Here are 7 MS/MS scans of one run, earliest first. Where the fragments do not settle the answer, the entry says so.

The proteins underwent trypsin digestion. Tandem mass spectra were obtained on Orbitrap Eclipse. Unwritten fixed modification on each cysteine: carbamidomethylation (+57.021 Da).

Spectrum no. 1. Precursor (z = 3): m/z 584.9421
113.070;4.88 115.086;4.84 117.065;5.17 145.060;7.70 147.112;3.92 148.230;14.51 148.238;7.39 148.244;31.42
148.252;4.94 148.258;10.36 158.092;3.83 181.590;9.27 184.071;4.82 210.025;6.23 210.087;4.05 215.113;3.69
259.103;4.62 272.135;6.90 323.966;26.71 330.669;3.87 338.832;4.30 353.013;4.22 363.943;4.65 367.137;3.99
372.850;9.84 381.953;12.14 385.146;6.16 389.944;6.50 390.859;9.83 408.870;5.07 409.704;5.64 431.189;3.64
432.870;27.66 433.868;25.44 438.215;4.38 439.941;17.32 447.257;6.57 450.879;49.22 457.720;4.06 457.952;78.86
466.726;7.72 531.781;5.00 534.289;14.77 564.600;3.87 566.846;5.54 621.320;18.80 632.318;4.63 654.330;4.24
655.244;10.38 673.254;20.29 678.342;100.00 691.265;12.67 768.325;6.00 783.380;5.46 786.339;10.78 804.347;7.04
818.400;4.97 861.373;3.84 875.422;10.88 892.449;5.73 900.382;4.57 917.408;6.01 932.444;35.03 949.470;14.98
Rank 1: GSEAM[+15.9949]AAGLCAGQCILK
Estimated confidence: fairly high
Protein: Phosphatidylinositol 3,4,5-trisphosphate-dependent Rac exchanger 1 protein (PREX1, Q8TCU6) | Residues the ladder does not order: G1-S2, E3-G8, C10-L16
Assignments:
113.070;4.88(?) 115.086;4.84(?) 117.065;5.17(a2) 145.060;7.70(b2) 147.112;3.92(y1) 148.230;14.51(?) 148.238;7.39(?) 148.244;31.42(?)
148.252;4.94(?) 148.258;10.36(?) 158.092;3.83(?) 181.590;9.27(?) 184.071;4.82(?) 210.025;6.23(?) 210.087;4.05(?) 215.113;3.69(?)
259.103;4.62(?) 272.135;6.90(?) 323.966;26.71(?) 330.669;3.87(?) 338.832;4.30(?) 353.013;4.22(?) 363.943;4.65(?) 367.137;3.99(?)
372.850;9.84(?) 381.953;12.14(?) 385.146;6.16(?) 389.944;6.50(?) 390.859;9.83(?) 408.870;5.07(?) 409.704;5.64(?) 431.189;3.64(?)
432.870;27.66(?) 433.868;25.44(?) 438.215;4.38(?) 439.941;17.32(?) 447.257;6.57(?) 450.879;49.22(?) 457.720;4.06(?) 457.952;78.86(?)
466.726;7.72(y8-NH3^2) 531.781;5.00(y9^2) 534.289;14.77(?) 564.600;3.87(?) 566.846;5.54(?) 621.320;18.80(?) 632.318;4.63(?) 654.330;4.24(?)
655.244;10.38(?) 673.254;20.29(b8-H2O) 678.342;100.00(?) 691.265;12.67(b8) 768.325;6.00(?) 783.380;5.46(?) 786.339;10.78(b9-H2O) 804.347;7.04(b9)
818.400;4.97(?) 861.373;3.84(?) 875.422;10.88(?) 892.449;5.73(?) 900.382;4.57(b10-CH4SO) 917.408;6.01(?) 932.444;35.03(y8-NH3) 949.470;14.98(y8)

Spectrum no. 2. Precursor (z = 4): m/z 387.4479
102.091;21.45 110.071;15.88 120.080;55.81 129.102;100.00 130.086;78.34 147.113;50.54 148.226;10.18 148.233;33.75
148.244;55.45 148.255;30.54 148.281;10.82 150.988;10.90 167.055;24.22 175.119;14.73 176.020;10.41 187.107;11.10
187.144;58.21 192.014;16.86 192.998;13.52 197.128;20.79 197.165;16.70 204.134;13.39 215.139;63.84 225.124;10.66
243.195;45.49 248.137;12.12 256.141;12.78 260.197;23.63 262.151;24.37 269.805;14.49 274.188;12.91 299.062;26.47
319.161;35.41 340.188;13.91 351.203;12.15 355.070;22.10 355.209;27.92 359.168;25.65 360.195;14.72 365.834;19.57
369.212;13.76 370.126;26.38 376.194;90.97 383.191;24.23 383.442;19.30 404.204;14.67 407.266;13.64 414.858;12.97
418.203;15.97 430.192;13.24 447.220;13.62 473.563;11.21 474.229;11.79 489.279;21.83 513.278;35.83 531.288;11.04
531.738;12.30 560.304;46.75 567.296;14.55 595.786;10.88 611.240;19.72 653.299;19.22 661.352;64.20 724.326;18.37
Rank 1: KLDKDDHQCFIK
Estimated confidence: high
Residues the ladder does not order: D6-Q8
Assignments:
102.091;21.45(?) 110.071;15.88(Imm-H) 120.080;55.81(Imm-F) 129.102;100.00(y1-H2O) 130.086;78.34(y1-NH3) 147.113;50.54(y1) 148.226;10.18(?) 148.233;33.75(?)
148.244;55.45(?) 148.255;30.54(?) 148.281;10.82(?) 150.988;10.90(?) 167.055;24.22(?) 175.119;14.73(?) 176.020;10.41(?) 187.107;11.10(?)
187.144;58.21(?) 192.014;16.86(?) 192.998;13.52(?) 197.128;20.79(?) 197.165;16.70(?) 204.134;13.39(y3^2) 215.139;63.84(?) 225.124;10.66(?)
243.195;45.49(?) 248.137;12.12(?) 256.141;12.78(?) 260.197;23.63(y2) 262.151;24.37(?) 269.805;14.49(?) 274.188;12.91(?) 299.062;26.47(?)
319.161;35.41(?) 340.188;13.91(b3-NH3) 351.203;12.15(?) 355.070;22.10(?) 355.209;27.92(?) 359.168;25.65(?) 360.195;14.72(?) 365.834;19.57(?)
369.212;13.76(?) 370.126;26.38(?) 376.194;90.97(?) 383.191;24.23(precursor-NH3^4) 383.442;19.30(precursor-NH3^4+i) 404.204;14.67(?) 407.266;13.64(y3) 414.858;12.97(?)
418.203;15.97(b7-NH3^2) 430.192;13.24(?) 447.220;13.62(?) 473.563;11.21(y11^3) 474.229;11.79(y7^2) 489.279;21.83(?) 513.278;35.83(?) 531.288;11.04(?)
531.738;12.30(y8^2) 560.304;46.75(?) 567.296;14.55(y4) 595.786;10.88(y9^2) 611.240;19.72(?) 653.299;19.22(y10^2) 661.352;64.20(?) 724.326;18.37(?)

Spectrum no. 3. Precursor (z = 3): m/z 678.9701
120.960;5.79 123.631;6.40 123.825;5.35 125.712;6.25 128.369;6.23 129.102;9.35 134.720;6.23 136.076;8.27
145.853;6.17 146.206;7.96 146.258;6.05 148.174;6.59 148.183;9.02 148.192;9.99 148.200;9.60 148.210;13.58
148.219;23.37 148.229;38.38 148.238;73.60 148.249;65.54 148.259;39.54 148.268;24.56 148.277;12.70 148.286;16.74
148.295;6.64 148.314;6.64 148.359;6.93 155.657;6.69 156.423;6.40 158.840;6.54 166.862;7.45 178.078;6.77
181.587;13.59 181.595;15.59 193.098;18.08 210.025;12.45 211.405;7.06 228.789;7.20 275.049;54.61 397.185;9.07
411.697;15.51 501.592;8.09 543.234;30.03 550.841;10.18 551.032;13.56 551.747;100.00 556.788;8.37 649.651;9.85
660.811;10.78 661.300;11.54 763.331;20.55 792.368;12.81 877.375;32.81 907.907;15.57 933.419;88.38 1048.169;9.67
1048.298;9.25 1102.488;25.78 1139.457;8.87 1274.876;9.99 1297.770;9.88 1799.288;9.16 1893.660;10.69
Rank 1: GYGARENGQPQNCGGQWR
Estimated confidence: low
Assignments:
120.960;5.79(?) 123.631;6.40(?) 123.825;5.35(?) 125.712;6.25(?) 128.369;6.23(?) 129.102;9.35(?) 134.720;6.23(?) 136.076;8.27(Imm-Y)
145.853;6.17(?) 146.206;7.96(?) 146.258;6.05(?) 148.174;6.59(?) 148.183;9.02(?) 148.192;9.99(?) 148.200;9.60(?) 148.210;13.58(?)
148.219;23.37(?) 148.229;38.38(?) 148.238;73.60(?) 148.249;65.54(?) 148.259;39.54(?) 148.268;24.56(?) 148.277;12.70(?) 148.286;16.74(?)
148.295;6.64(?) 148.314;6.64(?) 148.359;6.93(?) 155.657;6.69(?) 156.423;6.40(?) 158.840;6.54(?) 166.862;7.45(?) 178.078;6.77(?)
181.587;13.59(?) 181.595;15.59(?) 193.098;18.08(a2) 210.025;12.45(?) 211.405;7.06(?) 228.789;7.20(?) 275.049;54.61(?) 397.185;9.07(int(NGQP))
411.697;15.51(?) 501.592;8.09(?) 543.234;30.03(y9-NH3^2) 550.841;10.18(?) 551.032;13.56(?) 551.747;100.00(y9^2) 556.788;8.37(?) 649.651;9.85(?)
660.811;10.78(?) 661.300;11.54(?) 763.331;20.55(y6) 792.368;12.81(?) 877.375;32.81(y7) 907.907;15.57(y16^2) 933.419;88.38(b9) 1048.169;9.67(?)
1048.298;9.25(?) 1102.488;25.78(y9) 1139.457;8.87(?) 1274.876;9.99(?) 1297.770;9.88(?) 1799.288;9.16(?) 1893.660;10.69(?)

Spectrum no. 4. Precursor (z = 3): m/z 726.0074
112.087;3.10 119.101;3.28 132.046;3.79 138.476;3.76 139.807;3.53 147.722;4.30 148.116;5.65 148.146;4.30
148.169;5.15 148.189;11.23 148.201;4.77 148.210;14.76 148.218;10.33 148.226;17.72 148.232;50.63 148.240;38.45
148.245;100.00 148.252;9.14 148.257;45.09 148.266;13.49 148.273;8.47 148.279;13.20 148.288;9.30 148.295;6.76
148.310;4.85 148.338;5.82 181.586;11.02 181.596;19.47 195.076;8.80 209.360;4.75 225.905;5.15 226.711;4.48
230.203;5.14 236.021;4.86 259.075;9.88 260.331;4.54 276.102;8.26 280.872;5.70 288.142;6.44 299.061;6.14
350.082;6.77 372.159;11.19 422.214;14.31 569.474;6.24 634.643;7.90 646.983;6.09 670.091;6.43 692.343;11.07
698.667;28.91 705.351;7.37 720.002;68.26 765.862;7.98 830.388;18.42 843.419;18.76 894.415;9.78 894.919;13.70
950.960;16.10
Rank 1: QM[+15.9949]LQEM[+15.9949]GREPTPEELAER
Estimated confidence: fairly high
Residues the ladder does not order: Q1-M2, G7-T11, P12-R18
Assignments:
112.087;3.10(Imm-R-NH3) 119.101;3.28(?) 132.046;3.79(?) 138.476;3.76(?) 139.807;3.53(?) 147.722;4.30(?) 148.116;5.65(?) 148.146;4.30(?)
148.169;5.15(?) 148.189;11.23(?) 148.201;4.77(?) 148.210;14.76(?) 148.218;10.33(?) 148.226;17.72(?) 148.232;50.63(?) 148.240;38.45(?)
148.245;100.00(?) 148.252;9.14(?) 148.257;45.09(?) 148.266;13.49(?) 148.273;8.47(?) 148.279;13.20(?) 148.288;9.30(?) 148.295;6.76(?)
148.310;4.85(?) 148.338;5.82(?) 181.586;11.02(?) 181.596;19.47(?) 195.076;8.80(?) 209.360;4.75(?) 225.905;5.15(?) 226.711;4.48(?)
230.203;5.14(?) 236.021;4.86(?) 259.075;9.88(b2-NH3) 260.331;4.54(?) 276.102;8.26(b2) 280.872;5.70(?) 288.142;6.44(?) 299.061;6.14(?)
350.082;6.77(?) 372.159;11.19(b3-NH3) 422.214;14.31(y7^2) 569.474;6.24(?) 634.643;7.90(?) 646.983;6.09(?) 670.091;6.43(?) 692.343;11.07(y12^2)
698.667;28.91(?) 705.351;7.37(?) 720.002;68.26(precursor-H2O^3) 765.862;7.98(y13^2) 830.388;18.42(y14^2) 843.419;18.76(y7) 894.415;9.78(y15^2) 894.919;13.70(y15^2+i)
950.960;16.10(y16^2)

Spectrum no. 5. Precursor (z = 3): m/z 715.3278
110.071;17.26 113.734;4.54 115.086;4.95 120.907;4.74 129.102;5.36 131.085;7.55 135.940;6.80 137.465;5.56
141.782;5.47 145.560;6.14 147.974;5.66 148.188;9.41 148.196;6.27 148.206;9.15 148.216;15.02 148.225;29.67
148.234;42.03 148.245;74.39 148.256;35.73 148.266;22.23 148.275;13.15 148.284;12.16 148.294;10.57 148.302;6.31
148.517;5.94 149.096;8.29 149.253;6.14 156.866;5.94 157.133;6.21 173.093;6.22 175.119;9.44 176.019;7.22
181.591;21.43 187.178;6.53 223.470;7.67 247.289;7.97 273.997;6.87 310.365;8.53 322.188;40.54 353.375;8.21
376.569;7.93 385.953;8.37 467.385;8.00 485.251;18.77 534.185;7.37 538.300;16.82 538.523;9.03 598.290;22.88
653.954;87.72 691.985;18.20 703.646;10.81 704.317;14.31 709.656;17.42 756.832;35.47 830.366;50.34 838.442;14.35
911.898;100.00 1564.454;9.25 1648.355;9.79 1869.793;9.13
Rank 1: ALHYFSDDAGNDGDKTYVR
Estimated confidence: fairly high
Residues the ladder does not order: A1-L2, S6-D8, A9-D12, G13-K15, T16-V18
Assignments:
110.071;17.26(Imm-H) 113.734;4.54(?) 115.086;4.95(?) 120.907;4.74(?) 129.102;5.36(?) 131.085;7.55(?) 135.940;6.80(?) 137.465;5.56(?)
141.782;5.47(?) 145.560;6.14(?) 147.974;5.66(?) 148.188;9.41(?) 148.196;6.27(?) 148.206;9.15(?) 148.216;15.02(?) 148.225;29.67(?)
148.234;42.03(?) 148.245;74.39(?) 148.256;35.73(?) 148.266;22.23(?) 148.275;13.15(?) 148.284;12.16(?) 148.294;10.57(?) 148.302;6.31(?)
148.517;5.94(?) 149.096;8.29(?) 149.253;6.14(?) 156.866;5.94(?) 157.133;6.21(a2) 173.093;6.22(?) 175.119;9.44(y1) 176.019;7.22(?)
181.591;21.43(?) 187.178;6.53(?) 223.470;7.67(?) 247.289;7.97(?) 273.997;6.87(?) 310.365;8.53(?) 322.188;40.54(b3) 353.375;8.21(?)
376.569;7.93(?) 385.953;8.37(?) 467.385;8.00(?) 485.251;18.77(b4) 534.185;7.37(?) 538.300;16.82(y4) 538.523;9.03(?) 598.290;22.88(y11^2)
653.954;87.72(y17^3) 691.985;18.20(?) 703.646;10.81(?) 704.317;14.31(y13-H2O^2) 709.656;17.42(precursor-NH3^3) 756.832;35.47(y14^2) 830.366;50.34(y15^2) 838.442;14.35(y7)
911.898;100.00(y16^2) 1564.454;9.25(?) 1648.355;9.79(?) 1869.793;9.13(?)

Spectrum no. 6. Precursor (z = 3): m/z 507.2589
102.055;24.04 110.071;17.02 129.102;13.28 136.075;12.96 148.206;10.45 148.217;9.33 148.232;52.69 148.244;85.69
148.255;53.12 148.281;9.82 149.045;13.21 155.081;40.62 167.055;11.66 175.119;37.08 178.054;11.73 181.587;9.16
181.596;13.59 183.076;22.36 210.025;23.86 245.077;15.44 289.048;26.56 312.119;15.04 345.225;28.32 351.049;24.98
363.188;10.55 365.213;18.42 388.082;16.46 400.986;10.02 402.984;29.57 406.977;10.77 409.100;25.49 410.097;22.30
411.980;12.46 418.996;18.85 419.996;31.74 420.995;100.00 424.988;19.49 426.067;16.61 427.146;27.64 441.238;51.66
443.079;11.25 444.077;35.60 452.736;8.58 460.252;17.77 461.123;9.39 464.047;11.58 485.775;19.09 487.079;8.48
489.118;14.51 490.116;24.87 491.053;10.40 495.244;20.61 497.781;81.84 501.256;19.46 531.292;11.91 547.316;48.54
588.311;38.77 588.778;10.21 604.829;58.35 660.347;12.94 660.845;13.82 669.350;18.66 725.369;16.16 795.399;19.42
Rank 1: [-17.0265]-QAEDVIRHGADAVR
Estimated confidence: high
Protein: Dermokine (DMKN, Q6E0U4) | Residues the ladder does not order: Q1-A2, A12-V13
Assignments:
102.055;24.04(Imm-E) 110.071;17.02(Imm-H) 129.102;13.28(?) 136.075;12.96(?) 148.206;10.45(?) 148.217;9.33(?) 148.232;52.69(?) 148.244;85.69(?)
148.255;53.12(?) 148.281;9.82(?) 149.045;13.21(?) 155.081;40.62(a2) 167.055;11.66(?) 175.119;37.08(y1) 178.054;11.73(?) 181.587;9.16(?)
181.596;13.59(?) 183.076;22.36(b2) 210.025;23.86(?) 245.077;15.44(int(ED)) 289.048;26.56(?) 312.119;15.04(b3) 345.225;28.32(y3) 351.049;24.98(?)
363.188;10.55(y7^2) 365.213;18.42(?) 388.082;16.46(?) 400.986;10.02(?) 402.984;29.57(?) 406.977;10.77(?) 409.100;25.49(?) 410.097;22.30(?)
411.980;12.46(?) 418.996;18.85(?) 419.996;31.74(?) 420.995;100.00(?) 424.988;19.49(?) 426.067;16.61(?) 427.146;27.64(b4) 441.238;51.66(y8^2)
443.079;11.25(?) 444.077;35.60(?) 452.736;8.58(?) 460.252;17.77(y4) 461.123;9.39(?) 464.047;11.58(?) 485.775;19.09(?) 487.079;8.48(?)
489.118;14.51(?) 490.116;24.87(?) 491.053;10.40(?) 495.244;20.61(b9^2) 497.781;81.84(y9^2) 501.256;19.46(precursor-H2O^3) 531.292;11.91(y5) 547.316;48.54(y10^2)
588.311;38.77(y6) 588.778;10.21(?) 604.829;58.35(y11^2) 660.347;12.94(y12-H2O^2) 660.845;13.82(y12-H2O^2+i) 669.350;18.66(y12^2) 725.369;16.16(y7) 795.399;19.42(b7)

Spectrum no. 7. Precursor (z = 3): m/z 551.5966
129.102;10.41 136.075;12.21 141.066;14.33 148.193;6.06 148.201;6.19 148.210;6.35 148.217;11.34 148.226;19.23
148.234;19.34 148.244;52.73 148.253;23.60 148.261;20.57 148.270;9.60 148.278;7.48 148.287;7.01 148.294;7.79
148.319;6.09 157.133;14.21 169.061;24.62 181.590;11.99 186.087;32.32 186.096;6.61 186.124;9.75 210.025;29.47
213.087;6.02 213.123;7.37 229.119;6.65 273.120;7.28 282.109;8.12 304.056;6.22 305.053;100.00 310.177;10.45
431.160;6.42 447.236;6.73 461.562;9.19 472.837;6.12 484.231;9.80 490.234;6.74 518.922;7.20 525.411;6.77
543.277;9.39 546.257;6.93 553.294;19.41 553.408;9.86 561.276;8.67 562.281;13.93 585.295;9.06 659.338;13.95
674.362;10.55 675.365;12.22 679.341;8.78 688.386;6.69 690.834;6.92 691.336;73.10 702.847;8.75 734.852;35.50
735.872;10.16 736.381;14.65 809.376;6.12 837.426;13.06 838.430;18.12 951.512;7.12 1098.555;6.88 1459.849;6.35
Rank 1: ANSPDAM[+15.9949]LYLNHYK
Estimated confidence: fairly high
Residues the ladder does not order: A1-N2, P4-L8, Y13-K14
Assignments:
129.102;10.41(y1-H2O) 136.075;12.21(Imm-Y) 141.066;14.33(?) 148.193;6.06(?) 148.201;6.19(?) 148.210;6.35(?) 148.217;11.34(?) 148.226;19.23(?)
148.234;19.34(?) 148.244;52.73(?) 148.253;23.60(?) 148.261;20.57(?) 148.270;9.60(?) 148.278;7.48(?) 148.287;7.01(?) 148.294;7.79(?)
148.319;6.09(?) 157.133;14.21(?) 169.061;24.62(b2-NH3) 181.590;11.99(?) 186.087;32.32(b2) 186.096;6.61(?) 186.124;9.75(?) 210.025;29.47(?)
213.087;6.02(?) 213.123;7.37(?) 229.119;6.65(?) 273.120;7.28(b3) 282.109;8.12(?) 304.056;6.22(?) 305.053;100.00(?) 310.177;10.45(y2)
431.160;6.42(?) 447.236;6.73(y3) 461.562;9.19(?) 472.837;6.12(?) 484.231;9.80(?) 490.234;6.74(?) 518.922;7.20(?) 525.411;6.77(?)
543.277;9.39(?) 546.257;6.93(?) 553.294;19.41(?) 553.408;9.86(?) 561.276;8.67(y4) 562.281;13.93(?) 585.295;9.06(?) 659.338;13.95(?)
674.362;10.55(y5) 675.365;12.22(?) 679.341;8.78(?) 688.386;6.69(?) 690.834;6.92(y11^2) 691.336;73.10(?) 702.847;8.75(?) 734.852;35.50(?)
735.872;10.16(?) 736.381;14.65(?) 809.376;6.12(?) 837.426;13.06(y6) 838.430;18.12(?) 951.512;7.12(?) 1098.555;6.88(?) 1459.849;6.35(?)